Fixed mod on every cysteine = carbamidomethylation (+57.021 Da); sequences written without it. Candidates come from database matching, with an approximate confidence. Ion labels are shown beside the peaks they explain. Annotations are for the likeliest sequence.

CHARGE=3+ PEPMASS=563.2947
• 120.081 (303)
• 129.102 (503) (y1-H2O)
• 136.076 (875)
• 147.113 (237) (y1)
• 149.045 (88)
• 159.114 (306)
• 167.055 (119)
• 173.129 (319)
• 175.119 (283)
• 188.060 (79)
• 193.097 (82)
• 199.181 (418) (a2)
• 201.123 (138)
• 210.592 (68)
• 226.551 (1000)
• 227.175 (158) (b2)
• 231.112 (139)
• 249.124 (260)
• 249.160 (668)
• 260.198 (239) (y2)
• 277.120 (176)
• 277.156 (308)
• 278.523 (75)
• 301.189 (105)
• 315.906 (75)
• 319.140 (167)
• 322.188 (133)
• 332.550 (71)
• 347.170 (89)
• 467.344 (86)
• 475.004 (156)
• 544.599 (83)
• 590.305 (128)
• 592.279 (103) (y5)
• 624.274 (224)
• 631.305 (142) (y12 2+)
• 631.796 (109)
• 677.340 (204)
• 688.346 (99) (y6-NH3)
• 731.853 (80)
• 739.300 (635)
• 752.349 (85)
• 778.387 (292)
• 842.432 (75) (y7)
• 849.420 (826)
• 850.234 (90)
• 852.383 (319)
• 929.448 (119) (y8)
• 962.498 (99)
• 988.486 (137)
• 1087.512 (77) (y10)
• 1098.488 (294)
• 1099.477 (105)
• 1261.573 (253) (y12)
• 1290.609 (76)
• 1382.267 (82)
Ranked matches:
- IITVSSSASHLCGDIK - 99%
Explained intensity: 19%
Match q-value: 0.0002
Source protein: NAD-binding protein (FOMPIDRAFT_60856, S8E473)
Precursor neutral mass: 1686.862 Da
Order not shown by the fragments: T3-V4, S7-A8, H10-L11, C12-D14
Likely interfering peptide: YLATSASAWR (2+, m/z 563.29): 175.119: y1, 277.156: b2, 590.305: y5, 677.340: y6, 778.387: y7, 849.420: y8

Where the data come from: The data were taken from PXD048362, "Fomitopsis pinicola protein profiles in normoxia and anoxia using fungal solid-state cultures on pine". The origin of the sample is Fomitopsis pinicola. The digesting enzyme was trypsin. Acquired on Orbitrap Exploris 480.